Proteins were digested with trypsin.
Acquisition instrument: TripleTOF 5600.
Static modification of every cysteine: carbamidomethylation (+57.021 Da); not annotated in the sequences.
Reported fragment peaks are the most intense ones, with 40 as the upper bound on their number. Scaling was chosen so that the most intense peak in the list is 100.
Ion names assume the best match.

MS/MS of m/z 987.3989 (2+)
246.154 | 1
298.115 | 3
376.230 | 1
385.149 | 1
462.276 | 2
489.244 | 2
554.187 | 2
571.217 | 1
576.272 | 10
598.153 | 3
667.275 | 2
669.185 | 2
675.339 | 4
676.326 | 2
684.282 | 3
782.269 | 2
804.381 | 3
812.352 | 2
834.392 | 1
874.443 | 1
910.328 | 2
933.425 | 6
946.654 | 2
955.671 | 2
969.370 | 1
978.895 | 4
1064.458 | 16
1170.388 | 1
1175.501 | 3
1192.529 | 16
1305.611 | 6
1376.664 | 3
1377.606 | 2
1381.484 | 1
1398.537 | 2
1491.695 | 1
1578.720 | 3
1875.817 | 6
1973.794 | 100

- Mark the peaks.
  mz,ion
1973.794,precursor
1192.529,y10
1064.458,y9
576.272,y5
1305.611,y11
933.425,y8
675.339,y6
978.895,precursor-NH3^2+
298.115,b3-H3PO4
684.282,b7-H3PO4
804.381,y7
1578.720,y14
598.153,b5
1376.664,y12
1175.501,y10-NH3
910.328,b8
782.269,b7
489.244,y4
1398.537,b12
669.185,b6
812.352,b8-H3PO4
571.217,b6-H3PO4
1491.695,y13
246.154,y2
1381.484,b12-NH3
385.149,b4-H3PO4

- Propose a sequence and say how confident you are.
  NNS(+79.97)SDALQMEEVSNEAR (confidence 85%); or NNSS(+79.97)DALQMEEVSNEAR (confidence 10%)

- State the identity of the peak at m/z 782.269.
  The ion observed at m/z 782.269 is b7. It represents the first 7 residues (NNSSDAL), charge 1+.

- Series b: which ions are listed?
  b5, b6, b7, b8 and b12.